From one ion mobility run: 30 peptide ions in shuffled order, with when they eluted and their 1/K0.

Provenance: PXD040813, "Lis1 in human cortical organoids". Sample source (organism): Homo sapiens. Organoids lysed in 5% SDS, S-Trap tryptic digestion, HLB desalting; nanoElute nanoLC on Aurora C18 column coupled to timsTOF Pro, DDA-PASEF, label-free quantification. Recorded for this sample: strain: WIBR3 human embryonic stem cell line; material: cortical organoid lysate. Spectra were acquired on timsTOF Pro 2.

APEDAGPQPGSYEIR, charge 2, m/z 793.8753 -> 1/K0 0.972, RT 31.9 min
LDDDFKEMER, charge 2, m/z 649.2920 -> 1/K0 0.928, RT 28.6 min
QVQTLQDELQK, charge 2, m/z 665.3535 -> 1/K0 0.919, RT 30.3 min
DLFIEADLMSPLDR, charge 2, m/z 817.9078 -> 1/K0 1.023, RT 84.8 min
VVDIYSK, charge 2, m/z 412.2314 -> 1/K0 0.750, RT 18.0 min
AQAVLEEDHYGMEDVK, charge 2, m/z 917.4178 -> 1/K0 1.072, RT 37.0 min
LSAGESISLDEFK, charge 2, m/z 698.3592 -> 1/K0 0.967, RT 54.2 min
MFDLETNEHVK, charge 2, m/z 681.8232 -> 1/K0 0.934, RT 33.9 min
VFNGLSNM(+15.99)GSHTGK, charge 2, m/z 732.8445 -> 1/K0 1.008, RT 13.2 min
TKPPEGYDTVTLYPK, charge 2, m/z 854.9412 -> 1/K0 1.025, RT 38.3 min
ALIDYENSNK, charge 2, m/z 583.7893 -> 1/K0 0.852, RT 25.9 min
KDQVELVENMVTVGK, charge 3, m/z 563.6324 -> 1/K0 0.807, RT 51.5 min
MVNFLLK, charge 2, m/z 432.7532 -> 1/K0 0.759, RT 50.8 min
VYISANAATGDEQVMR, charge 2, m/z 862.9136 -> 1/K0 1.034, RT 40.6 min
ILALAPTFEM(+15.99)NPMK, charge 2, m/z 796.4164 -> 1/K0 1.020, RT 61.1 min
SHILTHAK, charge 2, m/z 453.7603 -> 1/K0 0.769, RT 1.2 min
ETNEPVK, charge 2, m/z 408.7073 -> 1/K0 0.715, RT 2.1 min
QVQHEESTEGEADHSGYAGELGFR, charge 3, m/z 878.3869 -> 1/K0 0.992, RT 33.2 min
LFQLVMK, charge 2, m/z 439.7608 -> 1/K0 0.754, RT 50.5 min
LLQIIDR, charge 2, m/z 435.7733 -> 1/K0 0.764, RT 41.0 min
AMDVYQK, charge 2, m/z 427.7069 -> 1/K0 0.747, RT 11.3 min
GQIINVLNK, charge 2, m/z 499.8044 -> 1/K0 0.819, RT 37.3 min
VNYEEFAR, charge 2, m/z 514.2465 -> 1/K0 0.823, RT 30.2 min
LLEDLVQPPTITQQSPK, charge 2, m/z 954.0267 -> 1/K0 1.101, RT 61.7 min
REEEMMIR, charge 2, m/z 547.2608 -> 1/K0 0.861, RT 14.4 min
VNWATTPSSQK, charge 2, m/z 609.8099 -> 1/K0 0.903, RT 20.2 min
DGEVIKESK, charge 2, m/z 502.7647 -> 1/K0 0.828, RT 4.5 min
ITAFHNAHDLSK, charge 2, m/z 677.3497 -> 1/K0 0.961, RT 14.1 min
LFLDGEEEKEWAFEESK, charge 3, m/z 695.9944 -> 1/K0 0.884, RT 60.1 min
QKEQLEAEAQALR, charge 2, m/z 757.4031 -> 1/K0 0.965, RT 26.4 min